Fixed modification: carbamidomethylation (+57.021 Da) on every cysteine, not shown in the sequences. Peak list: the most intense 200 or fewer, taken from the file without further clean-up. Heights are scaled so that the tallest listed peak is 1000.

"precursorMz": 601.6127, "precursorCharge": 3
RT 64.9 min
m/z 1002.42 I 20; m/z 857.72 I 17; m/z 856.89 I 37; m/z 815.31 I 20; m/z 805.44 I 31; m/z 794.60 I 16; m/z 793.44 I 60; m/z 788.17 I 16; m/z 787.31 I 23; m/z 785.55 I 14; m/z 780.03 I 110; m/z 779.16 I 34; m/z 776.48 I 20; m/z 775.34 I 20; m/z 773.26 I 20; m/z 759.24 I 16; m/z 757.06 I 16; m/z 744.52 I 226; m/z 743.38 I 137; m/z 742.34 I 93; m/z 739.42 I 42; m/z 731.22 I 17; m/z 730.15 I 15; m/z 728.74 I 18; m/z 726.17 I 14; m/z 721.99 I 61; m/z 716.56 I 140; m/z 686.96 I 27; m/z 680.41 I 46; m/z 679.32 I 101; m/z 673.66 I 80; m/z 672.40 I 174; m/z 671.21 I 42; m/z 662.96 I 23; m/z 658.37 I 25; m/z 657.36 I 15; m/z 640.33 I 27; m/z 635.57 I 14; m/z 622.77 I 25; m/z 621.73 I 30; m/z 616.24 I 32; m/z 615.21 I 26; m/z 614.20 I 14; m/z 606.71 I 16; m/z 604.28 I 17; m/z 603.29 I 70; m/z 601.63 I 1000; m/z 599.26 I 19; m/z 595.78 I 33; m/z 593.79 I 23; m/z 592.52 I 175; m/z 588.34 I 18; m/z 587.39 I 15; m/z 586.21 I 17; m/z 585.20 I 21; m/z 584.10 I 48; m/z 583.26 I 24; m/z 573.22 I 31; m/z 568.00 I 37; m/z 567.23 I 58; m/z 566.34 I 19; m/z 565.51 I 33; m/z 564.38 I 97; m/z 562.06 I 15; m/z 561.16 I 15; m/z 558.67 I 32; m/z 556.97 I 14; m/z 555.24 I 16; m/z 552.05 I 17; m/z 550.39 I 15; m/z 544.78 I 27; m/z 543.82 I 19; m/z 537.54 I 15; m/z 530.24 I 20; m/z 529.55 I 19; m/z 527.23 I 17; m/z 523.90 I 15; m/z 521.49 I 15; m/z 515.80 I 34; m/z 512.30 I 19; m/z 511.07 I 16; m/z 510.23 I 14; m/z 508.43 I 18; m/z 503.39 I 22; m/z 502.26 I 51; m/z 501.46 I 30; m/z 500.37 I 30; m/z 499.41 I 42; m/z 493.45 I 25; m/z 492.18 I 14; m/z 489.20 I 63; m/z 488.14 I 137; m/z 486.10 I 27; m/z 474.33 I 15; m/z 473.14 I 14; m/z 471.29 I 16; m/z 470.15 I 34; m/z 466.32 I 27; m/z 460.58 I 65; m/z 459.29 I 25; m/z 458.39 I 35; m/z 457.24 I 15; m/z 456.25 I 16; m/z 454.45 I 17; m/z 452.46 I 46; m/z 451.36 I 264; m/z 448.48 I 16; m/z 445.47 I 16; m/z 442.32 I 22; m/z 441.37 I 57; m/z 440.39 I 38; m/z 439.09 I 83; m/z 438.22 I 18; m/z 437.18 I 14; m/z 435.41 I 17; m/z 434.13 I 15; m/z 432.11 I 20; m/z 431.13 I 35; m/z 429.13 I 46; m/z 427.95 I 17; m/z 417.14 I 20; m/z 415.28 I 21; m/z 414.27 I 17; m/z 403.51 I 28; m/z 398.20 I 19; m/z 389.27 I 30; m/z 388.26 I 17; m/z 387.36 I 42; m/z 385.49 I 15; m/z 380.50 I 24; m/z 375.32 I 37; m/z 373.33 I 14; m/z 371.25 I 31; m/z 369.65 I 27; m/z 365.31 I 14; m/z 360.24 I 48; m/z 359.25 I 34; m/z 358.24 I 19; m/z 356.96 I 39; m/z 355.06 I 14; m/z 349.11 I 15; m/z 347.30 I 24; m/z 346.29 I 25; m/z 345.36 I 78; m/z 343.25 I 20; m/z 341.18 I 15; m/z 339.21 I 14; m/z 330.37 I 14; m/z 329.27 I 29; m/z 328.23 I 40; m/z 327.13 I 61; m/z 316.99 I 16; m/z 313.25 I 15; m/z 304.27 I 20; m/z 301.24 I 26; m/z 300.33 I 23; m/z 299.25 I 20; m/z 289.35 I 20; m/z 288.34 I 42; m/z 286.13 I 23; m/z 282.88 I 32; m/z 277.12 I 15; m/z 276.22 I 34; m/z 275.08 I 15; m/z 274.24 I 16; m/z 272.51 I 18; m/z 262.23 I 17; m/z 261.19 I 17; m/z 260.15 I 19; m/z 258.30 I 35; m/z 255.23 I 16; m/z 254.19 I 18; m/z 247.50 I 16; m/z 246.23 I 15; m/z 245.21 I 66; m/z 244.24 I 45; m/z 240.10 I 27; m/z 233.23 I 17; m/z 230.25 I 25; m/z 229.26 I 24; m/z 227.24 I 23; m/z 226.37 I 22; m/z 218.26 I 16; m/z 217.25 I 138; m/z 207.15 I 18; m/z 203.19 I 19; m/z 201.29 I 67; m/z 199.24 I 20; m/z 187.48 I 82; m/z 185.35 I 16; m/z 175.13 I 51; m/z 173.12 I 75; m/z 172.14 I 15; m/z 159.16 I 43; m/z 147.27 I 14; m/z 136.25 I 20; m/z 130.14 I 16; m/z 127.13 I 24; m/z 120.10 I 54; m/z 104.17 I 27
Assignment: AASSGGGSDACPEGPRAVR as its M+1 isotope - low; else AASSGGGSDACPEGPR[Deamidated]AVR - very low
Either deamidation, or the instrument picked a heavier isotope.
Annotation under the best match: 175.13 y1+, 230.25 b3+, 274.24 y2+, 345.36 y3+, 431.13 b6+, 439.09 y12+++, 488.14 b7+, 501.46 y4+, 743.38 y15++

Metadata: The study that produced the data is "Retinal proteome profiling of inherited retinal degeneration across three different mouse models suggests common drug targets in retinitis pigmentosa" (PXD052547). Biological source: Mus musculus. Recorded for this sample: material: retina; genotype: RhoP23H/WT heterozygous; health: retinitis pigmentosa model (autosomal dominant). Digestion: trypsin. Fragment spectra were generated by HCD and measured on Orbitrap Fusion Lumos. Fragments were measured at unit resolution, so match them within 0.5 m/z.